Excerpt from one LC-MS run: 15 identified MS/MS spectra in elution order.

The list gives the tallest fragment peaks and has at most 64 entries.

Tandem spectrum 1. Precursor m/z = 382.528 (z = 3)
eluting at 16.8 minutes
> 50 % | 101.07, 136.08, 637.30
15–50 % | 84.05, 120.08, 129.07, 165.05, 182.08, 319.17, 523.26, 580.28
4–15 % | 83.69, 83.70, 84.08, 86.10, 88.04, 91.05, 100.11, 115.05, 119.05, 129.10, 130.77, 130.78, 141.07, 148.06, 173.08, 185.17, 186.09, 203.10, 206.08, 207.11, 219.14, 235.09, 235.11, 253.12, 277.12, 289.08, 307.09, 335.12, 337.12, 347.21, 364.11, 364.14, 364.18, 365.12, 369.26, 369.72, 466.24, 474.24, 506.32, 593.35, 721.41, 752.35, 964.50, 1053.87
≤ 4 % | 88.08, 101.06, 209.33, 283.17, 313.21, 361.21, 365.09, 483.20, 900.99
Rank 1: VLRHSQQDY
Estimated probability: 0.99
Other contenders: -
Peak assignments:
182.08	y1
369.26	b3
506.32	b4
593.35	b5
721.41	b6
361.21	b6^2
964.50	b8
474.24	b8-NH3^2
185.17	a2
84.05	imm Q-NH3
86.10	imm L/I
88.04	imm D
101.07	imm Q
136.08	imm Y

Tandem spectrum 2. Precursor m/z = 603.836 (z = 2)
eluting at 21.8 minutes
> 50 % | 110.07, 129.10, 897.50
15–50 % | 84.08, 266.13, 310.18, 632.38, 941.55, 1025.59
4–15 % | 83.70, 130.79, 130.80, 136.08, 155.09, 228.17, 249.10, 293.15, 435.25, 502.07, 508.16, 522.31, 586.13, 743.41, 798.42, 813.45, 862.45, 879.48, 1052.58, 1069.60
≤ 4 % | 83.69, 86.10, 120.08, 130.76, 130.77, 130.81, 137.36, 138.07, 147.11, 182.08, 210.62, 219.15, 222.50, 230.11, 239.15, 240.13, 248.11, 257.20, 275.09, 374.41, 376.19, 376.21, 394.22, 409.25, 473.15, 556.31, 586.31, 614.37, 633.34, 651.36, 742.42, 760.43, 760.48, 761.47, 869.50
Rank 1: HQKKEFVKY
Estimated probability: 0.99
Other contenders: -
Peak assignments:
182.08	y1
310.18	y2
409.25	y3
556.31	y4
813.45	y6
941.55	y7
1069.60	y8
266.13	b2
394.22	b3
522.31	b4
651.36	b5
798.42	b6
897.50	b7
1025.59	b8
293.15	y2-NH3
1052.58	y8-NH3
248.11	b2-H2O
249.10	b2-NH3
376.21	b3-H2O
633.34	b5-H2O
879.48	b7-H2O
869.50	a7
228.17	internal-VK
257.20	internal-KK
376.19	internal-EFV
84.08	imm K-NH3
110.07	imm H
120.08	imm F
136.08	imm Y

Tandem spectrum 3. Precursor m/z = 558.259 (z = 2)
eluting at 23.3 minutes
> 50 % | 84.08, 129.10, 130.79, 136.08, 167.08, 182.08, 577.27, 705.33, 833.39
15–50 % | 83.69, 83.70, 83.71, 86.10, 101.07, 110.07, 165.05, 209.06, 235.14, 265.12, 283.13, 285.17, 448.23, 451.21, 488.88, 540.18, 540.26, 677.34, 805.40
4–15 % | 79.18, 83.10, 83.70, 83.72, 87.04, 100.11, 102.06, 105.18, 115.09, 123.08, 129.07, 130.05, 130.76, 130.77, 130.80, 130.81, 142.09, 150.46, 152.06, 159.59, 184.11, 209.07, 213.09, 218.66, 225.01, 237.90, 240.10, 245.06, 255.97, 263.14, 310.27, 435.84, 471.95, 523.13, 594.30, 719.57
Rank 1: RQYEQQTY
Estimated probability: 0.99
Other contenders: -
Peak assignments:
182.08	y1
283.13	y2
285.17	b2
448.23	b3
577.27	b4
705.33	b5
833.39	b6
265.12	y2-H2O
677.34	a5
805.40	a6
101.07	imm Q
102.06	imm E
136.08	imm Y

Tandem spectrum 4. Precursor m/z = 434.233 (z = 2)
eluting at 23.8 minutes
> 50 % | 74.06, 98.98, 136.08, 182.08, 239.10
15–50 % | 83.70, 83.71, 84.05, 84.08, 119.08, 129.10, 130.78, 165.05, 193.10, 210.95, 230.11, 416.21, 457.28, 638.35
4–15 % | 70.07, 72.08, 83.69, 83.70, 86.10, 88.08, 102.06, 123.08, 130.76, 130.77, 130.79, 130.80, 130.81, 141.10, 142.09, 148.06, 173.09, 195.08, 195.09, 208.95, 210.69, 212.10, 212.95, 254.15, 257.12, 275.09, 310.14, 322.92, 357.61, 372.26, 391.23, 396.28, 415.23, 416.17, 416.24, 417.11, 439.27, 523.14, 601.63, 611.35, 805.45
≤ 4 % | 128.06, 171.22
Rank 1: TQKVTAGY
Estimated probability: 0.99
Other contenders: -
Peak assignments:
182.08	y1
239.10	y2
310.14	y3
638.35	y6
230.11	b2
457.28	b4
212.10	b2-H2O
439.27	b4-H2O
611.35	b6-H2O
74.06	a1
72.08	imm V
84.05	imm Q-NH3
84.08	imm K-NH3
136.08	imm Y

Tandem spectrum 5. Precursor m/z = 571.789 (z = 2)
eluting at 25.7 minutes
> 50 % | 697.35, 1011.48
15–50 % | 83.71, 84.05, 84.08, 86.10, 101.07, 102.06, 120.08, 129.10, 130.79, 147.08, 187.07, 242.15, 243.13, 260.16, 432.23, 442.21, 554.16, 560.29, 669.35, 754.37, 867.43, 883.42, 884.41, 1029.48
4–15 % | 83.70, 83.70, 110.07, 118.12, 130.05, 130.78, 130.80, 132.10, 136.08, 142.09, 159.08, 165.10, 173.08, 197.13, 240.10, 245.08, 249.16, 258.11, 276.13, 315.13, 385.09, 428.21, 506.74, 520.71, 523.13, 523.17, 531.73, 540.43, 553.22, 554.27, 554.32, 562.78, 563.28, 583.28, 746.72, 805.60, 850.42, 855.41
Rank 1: FQRQHGEQL
Estimated probability: 0.99
Other contenders: -
Peak assignments:
132.10	y1
260.16	y2
583.28	y5
867.43	y7
276.13	b2
432.23	b3
560.29	b4
697.35	b5
754.37	b6
883.42	b7
442.21	b7^2
1011.48	b8
242.15	y2-H2O
243.13	y2-NH3
428.21	y4-H2O
850.42	y7-NH3
669.35	a5
562.78	precursor-H2O^2
563.28	precursor-NH3^2
159.08	internal-GE-CO
187.07	internal-GE
240.10	internal-EQ-H2O
258.11	internal-EQ
315.13	internal-GEQ
84.05	imm E-H2O
86.10	imm L/I
101.07	imm Q
102.06	imm E
110.07	imm H
120.08	imm F

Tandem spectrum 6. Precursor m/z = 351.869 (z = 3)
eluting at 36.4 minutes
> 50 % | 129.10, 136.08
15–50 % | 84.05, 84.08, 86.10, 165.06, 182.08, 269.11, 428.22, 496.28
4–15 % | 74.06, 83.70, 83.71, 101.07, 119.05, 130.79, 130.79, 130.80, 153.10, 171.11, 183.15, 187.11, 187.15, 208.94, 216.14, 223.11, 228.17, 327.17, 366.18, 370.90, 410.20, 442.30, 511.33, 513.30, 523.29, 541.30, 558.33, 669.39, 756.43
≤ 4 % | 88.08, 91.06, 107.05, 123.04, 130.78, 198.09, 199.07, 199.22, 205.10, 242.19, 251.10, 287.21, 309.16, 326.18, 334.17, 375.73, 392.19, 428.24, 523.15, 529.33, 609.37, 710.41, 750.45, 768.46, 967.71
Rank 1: QSKTIKVSY
Estimated probability: 0.99
Other contenders: -
Peak assignments:
182.08	y1
269.11	y2
496.28	y4
609.37	y5
710.41	y6
558.33	b5
251.10	y2-H2O
198.09	b2-H2O
199.07	b2-NH3
326.18	b3-H2O
327.17	b3-NH3
428.22	b4-NH3
541.30	b5-NH3
669.39	b6-NH3
768.46	b7-NH3
428.24	b8-NH3^2
101.07	a1
187.11	internal-VS
216.14	internal-SK
228.17	internal-KV
242.19	internal-IK
442.30	internal-TIKV
74.06	imm T
84.05	imm Q-NH3
84.08	imm K-NH3
86.10	imm L/I
136.08	imm Y

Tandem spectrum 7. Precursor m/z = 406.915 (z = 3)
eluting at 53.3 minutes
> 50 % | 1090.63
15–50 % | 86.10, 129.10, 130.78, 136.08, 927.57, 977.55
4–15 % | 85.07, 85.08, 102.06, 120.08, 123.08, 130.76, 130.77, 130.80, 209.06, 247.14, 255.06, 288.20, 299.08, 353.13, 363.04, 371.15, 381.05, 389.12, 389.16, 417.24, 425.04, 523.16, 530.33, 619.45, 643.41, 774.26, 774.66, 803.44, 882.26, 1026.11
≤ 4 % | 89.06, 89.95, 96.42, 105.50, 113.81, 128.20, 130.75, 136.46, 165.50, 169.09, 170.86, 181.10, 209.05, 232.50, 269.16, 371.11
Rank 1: KYQRILERL
Estimated probability: 0.99
Other contenders: -
Peak assignments:
288.20	y2
417.24	y3
530.33	y4
643.41	y5
927.57	y7
1090.63	y8
86.10	imm L/I
102.06	imm E
136.08	imm Y

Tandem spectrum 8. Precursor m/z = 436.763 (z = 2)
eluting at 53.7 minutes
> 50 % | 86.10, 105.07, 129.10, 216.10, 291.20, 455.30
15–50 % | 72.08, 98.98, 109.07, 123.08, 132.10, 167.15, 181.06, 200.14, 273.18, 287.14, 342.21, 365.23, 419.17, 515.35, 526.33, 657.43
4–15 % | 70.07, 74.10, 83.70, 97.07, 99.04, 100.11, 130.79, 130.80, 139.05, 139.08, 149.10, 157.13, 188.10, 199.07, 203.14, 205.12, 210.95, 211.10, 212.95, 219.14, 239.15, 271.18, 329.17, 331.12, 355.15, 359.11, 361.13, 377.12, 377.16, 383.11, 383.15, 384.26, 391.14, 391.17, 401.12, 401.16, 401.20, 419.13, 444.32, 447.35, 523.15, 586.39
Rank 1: SQAAAKLAL
Estimated probability: 0.99
Other contenders: -
Peak assignments:
132.10	y1
203.14	y2
444.32	y4
515.35	y5
586.39	y6
657.43	y7
216.10	b2
287.14	b3
199.07	b2-NH3
188.10	a2
271.18	internal-AAK
342.21	internal-AAAK
384.26	internal-AAKL
86.10	imm L/I

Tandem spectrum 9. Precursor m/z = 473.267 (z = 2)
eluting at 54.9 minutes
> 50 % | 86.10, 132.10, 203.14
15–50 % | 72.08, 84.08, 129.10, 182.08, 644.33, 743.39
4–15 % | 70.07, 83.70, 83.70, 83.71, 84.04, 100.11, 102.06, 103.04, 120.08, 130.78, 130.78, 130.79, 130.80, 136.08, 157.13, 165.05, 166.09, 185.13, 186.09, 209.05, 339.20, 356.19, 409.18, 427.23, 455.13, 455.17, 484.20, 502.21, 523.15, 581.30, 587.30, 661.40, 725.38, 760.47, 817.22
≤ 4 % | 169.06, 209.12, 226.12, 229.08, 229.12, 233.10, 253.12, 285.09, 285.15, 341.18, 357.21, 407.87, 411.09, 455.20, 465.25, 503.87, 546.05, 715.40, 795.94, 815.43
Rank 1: KLDETGVAL
Estimated probability: 0.99
Other contenders: -
Peak assignments:
132.10	y1
203.14	y2
357.21	b3
587.30	b5
644.33	b6
743.39	b7
185.13	y2-H2O
339.20	b3-H2O
725.38	b7-H2O
715.40	a7
229.12	internal-LD
72.08	imm V
84.04	imm E-H2O
84.08	imm K-NH3
86.10	imm L/I
102.06	imm E

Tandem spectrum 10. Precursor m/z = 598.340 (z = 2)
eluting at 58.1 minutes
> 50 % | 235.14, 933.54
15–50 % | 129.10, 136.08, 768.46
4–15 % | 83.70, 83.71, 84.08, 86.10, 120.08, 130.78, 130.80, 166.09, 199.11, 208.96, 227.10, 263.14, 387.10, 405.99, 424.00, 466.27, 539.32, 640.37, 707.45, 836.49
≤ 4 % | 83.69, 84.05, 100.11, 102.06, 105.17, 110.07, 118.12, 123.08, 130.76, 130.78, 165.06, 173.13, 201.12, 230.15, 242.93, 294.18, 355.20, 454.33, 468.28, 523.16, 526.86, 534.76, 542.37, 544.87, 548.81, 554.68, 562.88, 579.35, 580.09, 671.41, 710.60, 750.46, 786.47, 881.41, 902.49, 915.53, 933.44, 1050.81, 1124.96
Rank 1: VYPEKLATKF
Estimated probability: 0.99
Other contenders: -
Peak assignments:
166.09	y1
294.18	y2
466.27	y4
579.35	y5
707.45	y6
836.49	y7
933.54	y8
548.81	y9^2
263.14	b2
915.53	y8-H2O
235.14	a2
199.11	internal-PE-CO
227.10	internal-PE
230.15	internal-TK
355.20	internal-PEK
468.28	internal-PEKL
539.32	internal-PEKLA
640.37	internal-PEKLAT
84.05	imm E-H2O
84.08	imm K-NH3
86.10	imm L/I
102.06	imm E
120.08	imm F
136.08	imm Y

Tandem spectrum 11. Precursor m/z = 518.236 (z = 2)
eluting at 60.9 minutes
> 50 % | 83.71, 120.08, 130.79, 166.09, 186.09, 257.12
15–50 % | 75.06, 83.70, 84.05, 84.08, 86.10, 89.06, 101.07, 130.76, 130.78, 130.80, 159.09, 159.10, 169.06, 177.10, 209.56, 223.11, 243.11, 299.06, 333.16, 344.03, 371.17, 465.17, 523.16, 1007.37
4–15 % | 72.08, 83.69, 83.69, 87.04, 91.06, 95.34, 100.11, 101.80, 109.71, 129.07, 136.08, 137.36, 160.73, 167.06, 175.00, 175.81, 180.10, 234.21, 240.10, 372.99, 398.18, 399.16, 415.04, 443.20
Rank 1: GQAWNQQGF
Estimated probability: 0.99
Other contenders: -
Peak assignments:
166.09	y1
223.11	y2
186.09	b2
257.12	b3
443.20	b4
333.16	y3-H2O
169.06	b2-NH3
240.10	b3-NH3
371.17	internal-NQQ
84.05	imm Q-NH3
101.07	imm Q
120.08	imm F
159.09	imm W

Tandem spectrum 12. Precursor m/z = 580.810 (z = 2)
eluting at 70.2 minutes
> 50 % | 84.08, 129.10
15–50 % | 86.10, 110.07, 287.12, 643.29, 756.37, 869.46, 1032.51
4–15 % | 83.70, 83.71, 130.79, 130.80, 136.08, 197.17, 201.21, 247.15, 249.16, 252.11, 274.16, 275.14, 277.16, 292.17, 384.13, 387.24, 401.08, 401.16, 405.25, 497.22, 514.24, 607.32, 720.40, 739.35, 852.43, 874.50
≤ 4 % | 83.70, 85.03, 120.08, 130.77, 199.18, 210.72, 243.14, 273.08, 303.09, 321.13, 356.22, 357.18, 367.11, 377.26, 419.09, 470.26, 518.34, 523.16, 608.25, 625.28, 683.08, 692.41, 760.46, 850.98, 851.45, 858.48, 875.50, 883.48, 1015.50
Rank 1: KYIIELNHM
Estimated probability: 0.99
Other contenders: -
Peak assignments:
287.12	y2
401.16	y3
514.24	y4
643.29	y5
756.37	y6
869.46	y7
1032.51	y8
292.17	b2
405.25	b3
518.34	b4
760.46	b6
874.50	b7
384.13	y3-NH3
497.22	y4-NH3
625.28	y5-H2O
739.35	y6-NH3
851.45	y7-H2O
852.43	y7-NH3
274.16	b2-H2O
275.14	b2-NH3
387.24	b3-H2O
377.26	a3
243.14	internal-IE
249.16	internal-YI-CO
252.11	internal-NH
277.16	internal-YI
356.22	internal-IIE
357.18	internal-ELN
470.26	internal-IELN
84.08	imm K-NH3
86.10	imm L/I
110.07	imm H
136.08	imm Y

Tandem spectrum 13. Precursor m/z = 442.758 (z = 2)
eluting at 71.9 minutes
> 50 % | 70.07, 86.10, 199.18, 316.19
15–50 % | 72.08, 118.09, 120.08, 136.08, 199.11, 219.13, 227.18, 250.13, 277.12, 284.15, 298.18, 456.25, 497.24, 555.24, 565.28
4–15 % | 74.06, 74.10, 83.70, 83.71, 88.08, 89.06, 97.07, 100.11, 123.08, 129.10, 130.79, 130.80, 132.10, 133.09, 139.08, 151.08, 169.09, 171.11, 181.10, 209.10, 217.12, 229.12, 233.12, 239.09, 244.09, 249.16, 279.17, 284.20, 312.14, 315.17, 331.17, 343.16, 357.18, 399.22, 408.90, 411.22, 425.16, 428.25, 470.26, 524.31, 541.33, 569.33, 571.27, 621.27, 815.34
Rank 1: LLGDAVPTV
Estimated probability: 0.99
Other contenders: -
Peak assignments:
118.09	y1
219.13	y2
316.19	y3
227.18	b2
284.20	b3
399.22	b4
470.26	b5
569.33	b6
298.18	y3-H2O
199.18	a2
541.33	a6
171.11	internal-LG
181.10	internal-PT-H2O
199.11	internal-PT
244.09	internal-GDA
343.16	internal-GDAV
357.18	internal-LGDA
70.07	imm P
72.08	imm V
74.06	imm T
86.10	imm L/I

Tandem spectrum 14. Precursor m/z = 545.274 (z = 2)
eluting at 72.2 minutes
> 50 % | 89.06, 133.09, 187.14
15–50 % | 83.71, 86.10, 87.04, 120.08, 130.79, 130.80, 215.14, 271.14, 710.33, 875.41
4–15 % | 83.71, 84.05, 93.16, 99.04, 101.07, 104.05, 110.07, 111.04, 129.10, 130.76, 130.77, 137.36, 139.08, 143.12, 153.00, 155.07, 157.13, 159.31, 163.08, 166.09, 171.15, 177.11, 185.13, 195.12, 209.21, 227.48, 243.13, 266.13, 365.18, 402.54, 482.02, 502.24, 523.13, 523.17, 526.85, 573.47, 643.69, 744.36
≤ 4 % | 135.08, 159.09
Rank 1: TLMLEHQAF
Estimated probability: 0.99
Other contenders: -
Peak assignments:
166.09	y1
365.18	y3
502.24	y4
744.36	y6
875.41	y7
215.14	b2
187.14	a2
84.05	imm E-H2O
86.10	imm L/I
101.07	imm Q
104.05	imm M
110.07	imm H
120.08	imm F

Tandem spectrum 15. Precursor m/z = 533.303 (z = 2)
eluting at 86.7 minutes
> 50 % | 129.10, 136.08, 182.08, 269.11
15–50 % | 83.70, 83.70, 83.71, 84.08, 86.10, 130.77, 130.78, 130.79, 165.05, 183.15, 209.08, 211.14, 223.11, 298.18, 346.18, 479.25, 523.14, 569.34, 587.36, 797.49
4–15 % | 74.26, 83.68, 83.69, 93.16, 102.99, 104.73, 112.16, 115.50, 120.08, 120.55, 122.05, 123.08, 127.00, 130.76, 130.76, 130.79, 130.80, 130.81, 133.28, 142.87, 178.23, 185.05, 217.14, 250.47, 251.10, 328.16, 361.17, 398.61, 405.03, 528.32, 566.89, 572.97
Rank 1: KLPFTPLSY
Estimated probability: 0.90
Other contenders: -
Peak assignments:
182.08	y1
269.11	y2
479.25	y4
587.36	b5
797.49	b7
251.10	y2-H2O
569.34	b5-H2O
298.18	internal-PLS
328.16	internal-PFT-H2O
346.18	internal-PFT
84.08	imm K-NH3
86.10	imm L/I
120.08	imm F
136.08	imm Y

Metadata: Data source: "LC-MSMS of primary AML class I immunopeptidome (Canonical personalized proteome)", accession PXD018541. Source species: Homo sapiens. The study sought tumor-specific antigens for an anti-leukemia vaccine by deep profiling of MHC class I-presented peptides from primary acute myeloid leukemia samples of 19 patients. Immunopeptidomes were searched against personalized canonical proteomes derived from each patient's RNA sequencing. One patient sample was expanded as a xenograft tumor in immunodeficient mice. Experimental condition: material: leukemic blasts; clinical group: acute myeloid leukemia; extract: MHC class I peptides. The workflow contained no protease digestion step. MS used: Q Exactive HF.